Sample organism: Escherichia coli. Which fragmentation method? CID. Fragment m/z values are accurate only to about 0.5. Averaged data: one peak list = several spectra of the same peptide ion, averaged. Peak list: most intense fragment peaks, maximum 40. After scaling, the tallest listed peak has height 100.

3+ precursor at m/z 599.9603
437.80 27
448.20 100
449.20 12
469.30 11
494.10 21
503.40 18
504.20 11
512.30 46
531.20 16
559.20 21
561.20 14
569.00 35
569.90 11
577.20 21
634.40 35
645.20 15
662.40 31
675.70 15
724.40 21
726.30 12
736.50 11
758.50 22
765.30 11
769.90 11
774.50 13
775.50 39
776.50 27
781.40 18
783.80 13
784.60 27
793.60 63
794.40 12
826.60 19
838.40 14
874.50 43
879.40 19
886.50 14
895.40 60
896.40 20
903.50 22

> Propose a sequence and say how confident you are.
VINGFMIQGGGFEPGM[+15.9949]K
Reliability: firm, 99%

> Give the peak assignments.
y4 448.20
y15^2+ 793.60
y9 895.40
y10^2+ 512.30
b7 775.50
y12^2+ 634.40
y11^2+ 569.00
b6 662.40
b8 903.50
y5 577.20
y6 724.40
y9 isotope 896.40
b16^2+ 826.60
y7 781.40
y8 838.40
y4 isotope 449.20
y14^2+ 736.50

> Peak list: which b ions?
b6, b7, b8 and b16.

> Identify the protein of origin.
Peptidyl-prolyl cis-trans isomerase B (ppiB, P23869), residues 44 to 60.

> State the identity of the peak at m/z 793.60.
Ion: y15^2+. m/z: 793.60. Corresponds to the last 15 residues (NGFMIQGGGFEPGMK), charge 2+.

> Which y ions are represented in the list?
y4, y5, y6, y7, y8, y9, y10, y11, y12, y14 and y15.